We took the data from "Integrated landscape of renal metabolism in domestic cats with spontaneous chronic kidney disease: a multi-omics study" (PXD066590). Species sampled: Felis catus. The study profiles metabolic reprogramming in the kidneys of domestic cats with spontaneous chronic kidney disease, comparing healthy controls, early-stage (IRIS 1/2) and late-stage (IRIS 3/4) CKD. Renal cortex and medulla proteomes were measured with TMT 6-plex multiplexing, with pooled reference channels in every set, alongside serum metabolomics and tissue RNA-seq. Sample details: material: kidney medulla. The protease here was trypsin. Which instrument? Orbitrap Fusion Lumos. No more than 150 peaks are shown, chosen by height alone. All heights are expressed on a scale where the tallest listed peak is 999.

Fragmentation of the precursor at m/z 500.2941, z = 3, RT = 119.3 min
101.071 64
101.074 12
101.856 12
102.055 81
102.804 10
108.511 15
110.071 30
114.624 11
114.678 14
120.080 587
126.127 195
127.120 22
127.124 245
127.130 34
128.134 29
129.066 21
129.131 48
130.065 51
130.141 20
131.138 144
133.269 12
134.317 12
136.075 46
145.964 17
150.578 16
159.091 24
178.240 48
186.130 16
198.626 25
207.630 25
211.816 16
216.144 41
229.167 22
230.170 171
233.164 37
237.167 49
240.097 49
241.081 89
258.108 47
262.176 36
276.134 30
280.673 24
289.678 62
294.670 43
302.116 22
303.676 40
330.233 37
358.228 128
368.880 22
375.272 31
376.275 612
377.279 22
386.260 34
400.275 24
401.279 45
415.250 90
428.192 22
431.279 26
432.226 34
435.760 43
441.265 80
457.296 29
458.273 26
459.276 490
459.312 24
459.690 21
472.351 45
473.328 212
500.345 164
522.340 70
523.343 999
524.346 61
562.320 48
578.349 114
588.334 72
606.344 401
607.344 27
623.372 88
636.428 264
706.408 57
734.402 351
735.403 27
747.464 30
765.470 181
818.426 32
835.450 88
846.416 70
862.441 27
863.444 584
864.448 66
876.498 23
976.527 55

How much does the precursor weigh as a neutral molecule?
1497.860 Da, i.e. (m/z − 1.00728) × 3.

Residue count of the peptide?
It has 8 residues.

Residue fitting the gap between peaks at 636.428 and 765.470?
Gap: 129.042 | Match: glutamate (E) | Residue mass: 129.043

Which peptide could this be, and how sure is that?
* [TMT6plex]-QTFQELFK[TMT6plex]: almost certain

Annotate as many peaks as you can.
{"101.07": "imm. Q", "102.06": "imm. E", "120.08": "imm. F", "126.13": "reporter ion", "127.12": "reporter ion", "127.12": "reporter ion", "127.13": "reporter ion", "128.13": "reporter ion", "129.13": "reporter ion", "130.14": "reporter ion", "131.14": "reporter ion", "230.17": "tag ion", "240.10": "internal-QE-H2O", "258.11": "internal-QE", "262.18": "y2++", "276.13": "internal-FQ", "330.23": "a1", "358.23": "b1", "376.28": "y1", "377.28": "y1 isotope", "431.28": "a2", "441.27": "b2-H2O", "459.28": "b2", "523.34": "y2", "524.35": "y2 isotope", "562.32": "y7-H2O++", "578.35": "a3", "588.33": "b3-H2O", "606.34": "b3", "607.34": "b3 isotope", "636.43": "y3", "706.41": "a4", "734.40": "b4", "735.40": "b4 isotope", "747.46": "y4-H2O", "765.47": "y4", "835.45": "a5", "846.42": "b5-NH3", "863.44": "b5", "864.45": "b5 isotope", "876.50": "y5-NH3", "976.53": "b6"}